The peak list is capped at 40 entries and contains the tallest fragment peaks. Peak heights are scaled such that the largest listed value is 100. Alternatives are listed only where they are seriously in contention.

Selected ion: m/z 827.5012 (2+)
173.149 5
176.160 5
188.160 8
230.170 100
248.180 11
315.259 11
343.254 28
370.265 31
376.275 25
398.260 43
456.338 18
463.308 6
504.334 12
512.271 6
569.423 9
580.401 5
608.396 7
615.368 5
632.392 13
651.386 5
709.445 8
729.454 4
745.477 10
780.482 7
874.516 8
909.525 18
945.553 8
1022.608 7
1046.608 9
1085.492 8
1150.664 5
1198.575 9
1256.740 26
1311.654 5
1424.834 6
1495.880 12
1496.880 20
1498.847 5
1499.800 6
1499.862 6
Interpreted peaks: 376.275 (y(1)); 504.334 (y(2)); 632.392 (y(3)); 745.477 (y(4)); 874.516 (y(5)); 945.553 (y(6)); 1046.608 (y(7)); 1256.740 (y(9)); 398.260 (b(2)); 608.396 (b(4)); 709.445 (b(5)); 780.482 (b(6)); 909.525 (b(7)); 1022.608 (b(8)); 1150.664 (b(9)); 615.368 (y(3)-NH3); 370.265 (a(2)); 580.401 (a(4)); 512.271 (internal PLTAE); 230.170 (cleaved tag)
Call: (+229.16)-PAPLTAEIQQK(+229.16)
Confidence in the match: 0.99
Other candidates: n/a
Mods: a TMT 6/10/11-plex tag on the N-terminus and a TMT 6/10/11-plex tag on K11
Monoisotopic mass: 1652.9867 Da
Error: +0.7 ppm
Share of listed intensity explained: 65%
Bonds covered: 8 of 10
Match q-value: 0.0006
Source protein: Dipeptidyl peptidase 1 (CTSC, P53634)
Protein's organism: Homo sapiens
Observed mass: 1652.988 Da

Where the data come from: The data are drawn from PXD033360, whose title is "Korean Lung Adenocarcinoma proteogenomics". Origin (species): Homo sapiens. Recorded for this sample: material: lung tissue; clinical group: never-smoker lung adenocarcinoma without EGFR or ALK alteration; extract: tryptic peptides, high-pH reversed-phase fraction, global proteome; fraction: 1. Peptides were generated by digestion with trypsin. The instrument in this experiment was Q Exactive; ions were fragmented by HCD.